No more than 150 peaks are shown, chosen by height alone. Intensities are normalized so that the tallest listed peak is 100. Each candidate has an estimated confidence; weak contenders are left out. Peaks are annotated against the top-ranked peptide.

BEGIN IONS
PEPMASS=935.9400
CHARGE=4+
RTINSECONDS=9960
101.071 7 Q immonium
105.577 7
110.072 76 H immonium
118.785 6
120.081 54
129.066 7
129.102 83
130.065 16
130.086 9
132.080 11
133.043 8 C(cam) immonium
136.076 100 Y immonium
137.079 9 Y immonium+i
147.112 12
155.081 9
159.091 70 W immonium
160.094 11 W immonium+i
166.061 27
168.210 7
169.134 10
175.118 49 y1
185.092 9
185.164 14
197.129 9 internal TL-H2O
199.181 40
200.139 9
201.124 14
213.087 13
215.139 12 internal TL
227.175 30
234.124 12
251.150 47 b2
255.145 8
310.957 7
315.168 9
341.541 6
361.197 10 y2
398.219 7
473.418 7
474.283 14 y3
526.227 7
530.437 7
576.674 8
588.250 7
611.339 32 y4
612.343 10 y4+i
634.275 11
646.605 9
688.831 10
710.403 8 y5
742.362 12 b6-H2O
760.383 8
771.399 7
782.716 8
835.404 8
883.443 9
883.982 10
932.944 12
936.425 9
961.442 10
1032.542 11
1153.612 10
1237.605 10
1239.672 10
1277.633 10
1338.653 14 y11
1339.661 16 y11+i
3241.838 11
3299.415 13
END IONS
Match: IHEDKHYPC[+57.0215]TLVGTWN[+0.9840]TWYGEQDQAVHLWR
Confidence: more likely than not
Other possibilities: IHEDKHYPC[+57.0215]TLVGTWNTWYGEQDQAVHLWR isolated at M+1 (less likely)
Source protein: Protein NipSnap homolog 2 (NIPSNAP2, O75323)
Location: 100-129
Organism: Homo sapiens
Neutral mass: 3739.731 Da

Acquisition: The sample was prepared from Homo sapiens. The sample: material: primary fibroblasts; treatment: interleukin 1-beta; extract: cytoplasmic fraction; method: Q Exactive, data-dependent, label-free. The enzyme used for digestion was trypsin. The peptide ions were fragmented by HCD.